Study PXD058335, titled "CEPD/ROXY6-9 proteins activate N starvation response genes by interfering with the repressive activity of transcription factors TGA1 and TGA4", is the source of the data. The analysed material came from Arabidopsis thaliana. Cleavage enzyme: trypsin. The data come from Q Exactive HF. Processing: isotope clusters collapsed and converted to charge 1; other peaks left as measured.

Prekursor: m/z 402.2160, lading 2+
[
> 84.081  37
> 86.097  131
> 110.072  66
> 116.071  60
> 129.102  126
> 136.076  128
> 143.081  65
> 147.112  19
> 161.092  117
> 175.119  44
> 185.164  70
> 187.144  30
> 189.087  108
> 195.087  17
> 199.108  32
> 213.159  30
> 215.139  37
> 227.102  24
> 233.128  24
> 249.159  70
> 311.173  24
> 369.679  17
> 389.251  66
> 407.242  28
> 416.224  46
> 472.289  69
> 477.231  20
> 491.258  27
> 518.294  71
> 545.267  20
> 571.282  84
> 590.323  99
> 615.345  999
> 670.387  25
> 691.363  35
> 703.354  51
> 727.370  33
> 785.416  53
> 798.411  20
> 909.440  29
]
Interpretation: STPELTR (prob. 90%)
PTMs: none | Theoretical neutral mass: 802.4185 Da | Matched intensity: 54% | Bond coverage: 4 of 6 | Precursor neutral mass: 802.417 Da
Peak labels: y5 615.345; imm(L/I) 86.097; a2 161.092; b2 189.087; y4 518.294; y3 389.251; y1 175.119; internal-LT 215.139; internal-TP 199.108; internal-LT-CO 187.144; internal-PE 227.102